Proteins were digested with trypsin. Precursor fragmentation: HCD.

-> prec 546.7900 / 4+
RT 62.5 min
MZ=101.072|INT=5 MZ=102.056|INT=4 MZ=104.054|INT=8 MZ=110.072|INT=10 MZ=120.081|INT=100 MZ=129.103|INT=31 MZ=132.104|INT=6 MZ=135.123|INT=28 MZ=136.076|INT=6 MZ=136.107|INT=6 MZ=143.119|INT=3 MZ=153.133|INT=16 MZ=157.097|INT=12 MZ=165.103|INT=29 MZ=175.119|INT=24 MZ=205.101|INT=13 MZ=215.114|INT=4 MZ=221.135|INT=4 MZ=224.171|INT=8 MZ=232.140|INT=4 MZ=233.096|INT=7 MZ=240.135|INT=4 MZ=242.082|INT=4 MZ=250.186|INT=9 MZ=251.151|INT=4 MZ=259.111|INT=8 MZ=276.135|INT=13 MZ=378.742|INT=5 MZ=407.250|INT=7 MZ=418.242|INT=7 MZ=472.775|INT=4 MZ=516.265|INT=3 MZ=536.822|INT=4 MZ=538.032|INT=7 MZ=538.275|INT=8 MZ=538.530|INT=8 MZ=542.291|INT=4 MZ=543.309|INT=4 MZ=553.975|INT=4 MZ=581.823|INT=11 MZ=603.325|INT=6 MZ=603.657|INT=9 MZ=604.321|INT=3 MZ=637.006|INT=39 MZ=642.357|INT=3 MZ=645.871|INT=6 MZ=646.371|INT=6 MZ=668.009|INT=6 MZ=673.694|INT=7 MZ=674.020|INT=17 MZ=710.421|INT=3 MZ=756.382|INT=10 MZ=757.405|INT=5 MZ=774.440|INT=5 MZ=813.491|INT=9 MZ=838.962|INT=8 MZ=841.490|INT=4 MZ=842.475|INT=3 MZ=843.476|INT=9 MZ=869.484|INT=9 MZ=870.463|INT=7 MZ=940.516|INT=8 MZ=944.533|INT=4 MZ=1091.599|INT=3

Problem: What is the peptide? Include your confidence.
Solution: FQTMEEKKAFMGPLKKDR (0.99)

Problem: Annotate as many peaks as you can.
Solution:
175.119 → y1
418.242 → y3
378.742 → y6^2+
813.491 → y7
407.250 → y7^2+
944.533 → y8
472.775 → y8^2+
1091.599 → y9
581.823 → y10^2+
645.871 → y11^2+
774.440 → y13^2+
838.962 → y14^2+
603.325 → y15^3+
637.006 → y16^3+
276.135 → b2
259.111 → b2-NH3
542.291 → prec-H2O^4+
205.101 → internal-TM-CO
233.096 → internal-TM
101.072 → Imm-Q
102.056 → Imm-E
104.054 → Imm-M
120.081 → Imm-F
603.657 → y15^3+ 13C
646.371 → y11^2+ 13C

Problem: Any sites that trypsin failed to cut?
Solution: The peptide has 4, after K7, K8, K15 and K16.

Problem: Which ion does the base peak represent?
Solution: The peak at m/z 120.081 is the ion Imm-F, which here means the immonium ion of phenylalanine.

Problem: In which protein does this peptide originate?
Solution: Large ribosomal subunit protein uL3 (RPL3, P39023), residues 379 to 396.